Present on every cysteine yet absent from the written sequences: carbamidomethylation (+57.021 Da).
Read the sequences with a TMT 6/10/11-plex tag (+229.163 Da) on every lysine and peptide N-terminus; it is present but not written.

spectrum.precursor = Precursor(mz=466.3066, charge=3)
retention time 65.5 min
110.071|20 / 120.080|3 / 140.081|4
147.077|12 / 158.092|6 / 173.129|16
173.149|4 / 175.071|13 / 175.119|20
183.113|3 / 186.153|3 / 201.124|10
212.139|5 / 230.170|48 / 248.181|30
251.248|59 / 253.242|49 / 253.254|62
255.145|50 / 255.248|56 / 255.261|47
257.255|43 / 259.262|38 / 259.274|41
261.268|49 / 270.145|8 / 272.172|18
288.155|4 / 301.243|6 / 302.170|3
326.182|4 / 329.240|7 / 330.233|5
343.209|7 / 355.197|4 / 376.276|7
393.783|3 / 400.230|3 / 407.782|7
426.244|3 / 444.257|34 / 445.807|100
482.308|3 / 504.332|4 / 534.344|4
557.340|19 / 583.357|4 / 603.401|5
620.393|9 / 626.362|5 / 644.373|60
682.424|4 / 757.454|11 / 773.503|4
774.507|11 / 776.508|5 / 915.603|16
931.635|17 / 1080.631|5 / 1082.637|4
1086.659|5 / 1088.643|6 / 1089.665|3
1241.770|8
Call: QKVTPLPR (prob. 0.90)
Elemental formula: C58[13C]8H115N15[15N]2O15; Monoisotopic mass: 1395.8968 Da; Precursor error: +0.9 ppm; Intensity explained: 16%; Precursor neutral mass: 1395.898 Da
Identified fragments: y1-17 = 158.092, y1 = 175.119, cleaved tag = 230.170, y2-17 = 255.145, y2 = 272.172, a1 = 330.233, b3^2+ = 407.782, y4 = 482.308, y5 = 583.357, y6 = 682.424, b4 = 915.603

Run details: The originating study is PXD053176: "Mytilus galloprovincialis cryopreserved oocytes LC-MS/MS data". The sample was prepared from Mytilus galloprovincialis. Sample conditions: material: oocytes; multiplexed conditions: seawater control, DMSO 1.5 M, ethylene glycol 1.5 M, each cryoprotectant with flash freezing or monitored slow freezing; fraction: 7. Digestion was done with trypsin. Instrument of acquisition: LTQ Orbitrap Elite.